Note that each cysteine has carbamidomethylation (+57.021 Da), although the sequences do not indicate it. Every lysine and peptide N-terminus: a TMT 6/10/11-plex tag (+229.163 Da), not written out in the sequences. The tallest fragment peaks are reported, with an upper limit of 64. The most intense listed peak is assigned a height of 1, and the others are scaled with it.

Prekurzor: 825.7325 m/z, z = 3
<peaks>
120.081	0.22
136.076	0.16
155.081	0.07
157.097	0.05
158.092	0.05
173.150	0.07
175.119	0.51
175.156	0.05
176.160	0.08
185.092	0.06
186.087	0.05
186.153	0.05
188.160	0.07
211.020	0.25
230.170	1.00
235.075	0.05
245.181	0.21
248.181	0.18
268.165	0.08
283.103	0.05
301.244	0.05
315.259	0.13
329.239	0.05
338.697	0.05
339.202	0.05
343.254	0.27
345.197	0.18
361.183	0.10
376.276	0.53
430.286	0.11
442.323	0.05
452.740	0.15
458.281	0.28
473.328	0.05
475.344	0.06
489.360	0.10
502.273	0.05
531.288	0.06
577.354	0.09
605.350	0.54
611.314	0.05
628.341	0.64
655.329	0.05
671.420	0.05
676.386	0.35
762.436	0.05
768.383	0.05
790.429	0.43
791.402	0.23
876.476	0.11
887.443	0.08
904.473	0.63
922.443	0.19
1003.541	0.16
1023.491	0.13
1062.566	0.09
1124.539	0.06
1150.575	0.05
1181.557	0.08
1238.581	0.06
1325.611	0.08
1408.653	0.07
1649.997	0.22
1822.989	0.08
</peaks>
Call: DLFANNVM[Oxidation]SGGTTMYPGIADR [99%]
Calculated monoisotopic mass: 2474.1773 Da
Precursor mass error: -0.7 ppm
Cleavages seen: 18 of 20
Order not shown by the fragments: G17-I18, A19-D20
Annotation: 120.081 is immonium F | 136.076 is immonium Y | 155.081 is int(PG) | 158.092 is y1-NH3 | 175.119 is y1 | 186.087 is int(AN) | 230.170 is tag ion | 235.075 is int(M[Oxidation]S) | 268.165 is int(PGI) | 339.202 is int(PGIA) | 345.197 is b1 | 361.183 is y3 | 430.286 is a2 | 458.281 is b2 | 531.288 is y5 | 577.354 is a3 | 605.350 is b3 | 611.314 is y6-NH3 | 628.341 is y6 | 676.386 is b4 | 762.436 is a5 | 790.429 is b5 | 791.402 is y7 | 876.476 is a6 | 887.443 is b6-NH3 | 904.473 is b6 | 922.443 is y8 | 1003.541 is b7 | 1023.491 is y9 | 1124.539 is y10 | 1150.575 is b8 | 1181.557 is y11 | 1238.581 is y12 | 1325.611 is y13 | 1408.653 is y14-CH4SO

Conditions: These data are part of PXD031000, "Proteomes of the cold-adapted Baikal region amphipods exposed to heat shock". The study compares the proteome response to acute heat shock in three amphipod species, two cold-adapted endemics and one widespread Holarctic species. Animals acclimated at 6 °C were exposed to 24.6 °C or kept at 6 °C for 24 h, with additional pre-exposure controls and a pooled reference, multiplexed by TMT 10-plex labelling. Sample conditions: organism: Eulimnogammarus cyaneus; material: whole body; mixed conditions: heat shock (24.6 °C, 24 h), control 6 °C before and after exposition, pooled reference. Protease for the digest: trypsin. The data come from Q Exactive. Processing: isotope clusters collapsed and converted to charge 1; other peaks left as measured.